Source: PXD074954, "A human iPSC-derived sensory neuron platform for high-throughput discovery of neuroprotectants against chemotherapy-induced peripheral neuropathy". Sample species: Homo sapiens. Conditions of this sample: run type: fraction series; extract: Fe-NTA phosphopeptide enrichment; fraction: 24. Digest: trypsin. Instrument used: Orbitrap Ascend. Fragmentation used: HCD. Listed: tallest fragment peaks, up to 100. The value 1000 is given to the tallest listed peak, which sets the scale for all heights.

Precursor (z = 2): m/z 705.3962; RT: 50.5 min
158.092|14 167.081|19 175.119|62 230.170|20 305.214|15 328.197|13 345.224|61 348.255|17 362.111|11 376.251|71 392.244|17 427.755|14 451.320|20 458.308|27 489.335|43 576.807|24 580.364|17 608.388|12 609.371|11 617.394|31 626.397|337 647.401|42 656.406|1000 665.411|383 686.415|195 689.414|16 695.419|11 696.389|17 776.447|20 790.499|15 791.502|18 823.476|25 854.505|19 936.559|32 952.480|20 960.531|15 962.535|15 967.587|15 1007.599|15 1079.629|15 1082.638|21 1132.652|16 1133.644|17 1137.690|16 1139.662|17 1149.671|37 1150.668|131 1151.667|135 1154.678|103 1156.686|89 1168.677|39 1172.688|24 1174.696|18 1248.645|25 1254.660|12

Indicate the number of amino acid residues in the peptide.
Residues: 10.

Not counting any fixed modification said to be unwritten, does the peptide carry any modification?
Yes. Modification(s): a TMTpro tag on the N-terminus and phosphorylation on S4.

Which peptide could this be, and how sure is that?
{"[TMTpro]-ALQS[Phospho]PALGLR": "99%"}

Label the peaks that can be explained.
y1-NH3 at 158.09; y1 at 175.12; whole tag at 305.21; y3-NH3 at 328.20; y3 at 345.22; a1 at 348.26; b1 at 376.25; y4 at 458.31; b2 at 489.34; y6-NH3 at 609.37; b3 at 617.39; y6 at 626.40; precursor-H3PO4 2+ at 656.41; b4-H3PO4 at 686.42; y7-H3PO4 at 695.42; precursor-H2O 2+ at 696.39; y8-H3PO4 at 823.48; b6-H3PO4 at 854.51; y9-H3PO4 at 936.56; b6 at 952.48; b7-H3PO4 at 967.59; b9-H3PO4 at 1137.69

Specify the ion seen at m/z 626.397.
The peak at m/z 626.397 is assigned to y6, which represents the last 6 residues (PALGLR), charge 1+.